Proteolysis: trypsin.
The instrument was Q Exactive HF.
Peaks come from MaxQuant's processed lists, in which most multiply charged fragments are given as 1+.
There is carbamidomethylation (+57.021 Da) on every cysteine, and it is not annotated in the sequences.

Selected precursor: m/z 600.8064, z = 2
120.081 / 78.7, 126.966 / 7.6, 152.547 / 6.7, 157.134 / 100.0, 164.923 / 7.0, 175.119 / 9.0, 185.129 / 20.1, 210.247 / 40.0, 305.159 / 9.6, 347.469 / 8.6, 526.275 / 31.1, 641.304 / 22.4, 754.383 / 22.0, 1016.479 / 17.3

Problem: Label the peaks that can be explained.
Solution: a2 157.134; imm. F 120.081; y4 526.275; y5 641.304; y6 754.383; b2 185.129; y8 1016.479; y2-NH3 305.159; y1 175.119

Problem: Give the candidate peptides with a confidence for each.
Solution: AIFDLN(+0.98)GFFR [99%]

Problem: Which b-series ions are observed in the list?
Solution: b2.

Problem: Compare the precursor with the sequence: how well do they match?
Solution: The calculated value is m/z 600.8060, and the resulting error is +0.6 ppm.

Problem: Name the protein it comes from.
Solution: Porin (H16_A1004, Q0KCX5), residues 78 to 87.